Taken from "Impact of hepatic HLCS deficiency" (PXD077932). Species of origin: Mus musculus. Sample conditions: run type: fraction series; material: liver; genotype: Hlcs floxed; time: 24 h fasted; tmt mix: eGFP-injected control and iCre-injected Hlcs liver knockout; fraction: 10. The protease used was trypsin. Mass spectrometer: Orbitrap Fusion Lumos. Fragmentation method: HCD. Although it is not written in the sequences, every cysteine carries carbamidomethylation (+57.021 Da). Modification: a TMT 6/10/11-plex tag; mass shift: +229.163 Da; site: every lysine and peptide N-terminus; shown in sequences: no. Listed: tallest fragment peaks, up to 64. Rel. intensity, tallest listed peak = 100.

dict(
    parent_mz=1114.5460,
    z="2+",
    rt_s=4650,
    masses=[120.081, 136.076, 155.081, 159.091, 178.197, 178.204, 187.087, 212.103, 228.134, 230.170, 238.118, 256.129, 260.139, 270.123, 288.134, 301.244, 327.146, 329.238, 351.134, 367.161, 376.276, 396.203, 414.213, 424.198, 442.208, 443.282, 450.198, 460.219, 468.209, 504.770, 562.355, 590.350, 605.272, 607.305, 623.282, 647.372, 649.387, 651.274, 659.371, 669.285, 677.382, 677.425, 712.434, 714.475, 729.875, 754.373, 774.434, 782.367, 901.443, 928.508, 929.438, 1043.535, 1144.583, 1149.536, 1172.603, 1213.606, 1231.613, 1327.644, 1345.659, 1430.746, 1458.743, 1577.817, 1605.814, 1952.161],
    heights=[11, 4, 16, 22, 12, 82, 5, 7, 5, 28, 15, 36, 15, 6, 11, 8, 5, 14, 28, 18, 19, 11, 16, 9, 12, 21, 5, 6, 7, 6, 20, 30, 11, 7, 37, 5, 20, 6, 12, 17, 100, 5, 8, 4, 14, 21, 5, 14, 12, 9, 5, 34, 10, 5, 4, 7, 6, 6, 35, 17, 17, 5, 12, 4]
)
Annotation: 677.382 is b4, 623.282 is y5, 256.129 is PGT internal, 1345.659 is b11, 1043.535 is b8, 590.350 is b3, 230.170 is cleaved tag, 159.091 is imm(W), 443.282 is b2, 649.387 is a4, 562.355 is a3, 367.161 is PPGD internal, 1430.746 is a12, 1458.743 is b12, 155.081 is PG internal, 260.139 is TW-CO internal, 238.118 is PGT-H2O internal, 329.238 is b1, 442.208 is PGTW internal, 1605.814 is b13, 659.371 is b4-H2O, 288.134 is TW internal, 120.081 is imm(F), 605.272 is y5-H2O, 1144.583 is b9, 928.508 is b7, 301.244 is a1, 1213.606 is b10-H2O, 468.209 is PPGDT internal, 1231.613 is b10, 270.123 is TW-H2O internal, 1327.644 is b11-H2O, 1577.817 is a13, 228.134 is NL internal, 774.434 is b5, 136.076 is imm(Y)
Possible peptides:
1) VNFSPPGDTSNLFPGTWY: 0.99
Formula: C102[13C]4H147N22[15N]O30
Monoisotopic mass: 2227.0789 Da
Precursor mass error: -0.6 ppm
Explained intensity: 65%
Bonds covered: 12 of 17
Measured neutral mass: 2227.077 Da
Order not fixed by the main ion series: P6-G7, P14-Y18